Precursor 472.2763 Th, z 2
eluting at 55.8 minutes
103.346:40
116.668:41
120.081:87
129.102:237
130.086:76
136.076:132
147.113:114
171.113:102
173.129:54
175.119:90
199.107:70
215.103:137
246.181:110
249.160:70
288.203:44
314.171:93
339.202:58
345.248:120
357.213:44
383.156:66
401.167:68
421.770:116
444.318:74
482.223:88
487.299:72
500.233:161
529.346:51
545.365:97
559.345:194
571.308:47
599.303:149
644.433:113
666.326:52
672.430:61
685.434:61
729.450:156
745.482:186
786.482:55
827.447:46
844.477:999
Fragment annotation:
y1	147.113
y2	246.181
y3	345.248
y4	444.318
y5	559.345
y6	672.430
y7	729.450
y8	844.477
b2	215.103
b5	500.233
b6	599.303
y1-18	129.102
y1-17	130.086
y8-17	827.447
b5-18	482.223
a6	571.308
int(GI)	171.113
int(DVV)	314.171
int(N(+0.98)GID)	401.167
What it could be:
  VN(+0.98)GIDVVVK	99%
Modifications: deamidation on N2
Elemental formula: C42H74N10O14
Calculated mass: 942.5386 Da
Precursor mass error: -0.6 ppm
Explained intensity: 65%
Protein: Stabilin-2 (STAB2, A0A2B4S9A7)
Position in protein: 1089-1097
Neutral mass: 942.538 Da
Residues the ladder does not order: none

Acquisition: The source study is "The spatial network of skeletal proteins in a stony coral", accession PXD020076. The sample derives from Stylophora pistillata. Bleached skeletal powder cross-linked with BS3 (5 or 10 mM), decalcified in 0.5 M EDTA into soluble and insoluble fractions, SDS-PAGE stacked, in-gel trypsin digestion; C18 reversed-phase LC-MS/MS on Q Exactive HF, cross-link search. Conditions of this sample: material: skeleton (cleaned skeletal powder); treatment: BS3 cross-linking; extract: EDTA-soluble skeletal organic matrix. Proteolysis: trypsin. The mass spectrometer used for acquisition was Q Exactive HF.